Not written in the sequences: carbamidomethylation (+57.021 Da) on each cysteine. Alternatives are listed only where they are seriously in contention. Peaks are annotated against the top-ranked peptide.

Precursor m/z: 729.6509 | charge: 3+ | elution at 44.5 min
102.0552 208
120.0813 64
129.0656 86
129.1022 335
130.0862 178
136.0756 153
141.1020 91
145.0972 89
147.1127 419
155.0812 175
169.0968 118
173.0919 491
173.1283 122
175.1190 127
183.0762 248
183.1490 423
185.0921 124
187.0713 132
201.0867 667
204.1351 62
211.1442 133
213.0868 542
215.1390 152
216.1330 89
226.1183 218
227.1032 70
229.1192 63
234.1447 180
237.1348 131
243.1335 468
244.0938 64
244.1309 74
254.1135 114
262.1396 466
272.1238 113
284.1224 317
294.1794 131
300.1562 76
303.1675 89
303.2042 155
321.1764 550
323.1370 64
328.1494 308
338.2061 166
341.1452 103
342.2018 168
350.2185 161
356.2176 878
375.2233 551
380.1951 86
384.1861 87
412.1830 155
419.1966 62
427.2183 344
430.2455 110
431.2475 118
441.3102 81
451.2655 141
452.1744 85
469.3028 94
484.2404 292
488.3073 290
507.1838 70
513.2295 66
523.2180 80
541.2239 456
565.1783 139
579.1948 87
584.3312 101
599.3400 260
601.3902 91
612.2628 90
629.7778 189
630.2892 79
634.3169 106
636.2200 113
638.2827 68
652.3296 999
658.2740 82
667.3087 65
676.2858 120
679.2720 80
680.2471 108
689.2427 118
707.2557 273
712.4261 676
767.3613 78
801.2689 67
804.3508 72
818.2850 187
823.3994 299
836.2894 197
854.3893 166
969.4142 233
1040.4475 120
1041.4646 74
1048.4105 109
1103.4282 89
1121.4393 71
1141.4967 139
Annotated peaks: 102.06 -> a1, 129.10 -> y1-H2O, 130.09 -> y1-NH3, 136.08 -> Imm-Y, 147.11 -> y1, 173.09 -> a2, 183.08 -> b2-H2O, 201.09 -> b2, 216.13 -> y2-H2O, 234.14 -> y2, 244.13 -> a3, 254.11 -> b3-H2O, 272.12 -> b3, 284.12 -> int DPA, 303.17 -> y3-H2O, 321.18 -> y3, 384.19 -> y7++, 484.24 -> y4, 565.18 -> int PD[+23.9581]AGAE, 579.19 -> b6, 634.32 -> y6-H2O, 636.22 -> b7, 652.33 -> y6, 689.24 -> b8-H2O, 707.26 -> b8, 767.36 -> y7, 818.29 -> b9-H2O, 854.39 -> y8, 969.41 -> y9, 1040.45 -> y10, 1141.50 -> y11
Best match: EAAPDAGAEPITADSDPAYSSK with an aluminium ion in place of three protons (+23.958 Da) (unlocalised) 0.90
Protein match: Cell cycle and apoptosis regulator protein 2 (CCAR2, Q8N163)
Location: 288-309
Protein's organism: Homo sapiens

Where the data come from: The specimen is from Homo sapiens. Recorded for this sample: strain: VCaP; material: prostate cancer cell line. Enzyme used for proteolysis: trypsin. How were the spectra acquired? On Q Exactive Plus, using HCD.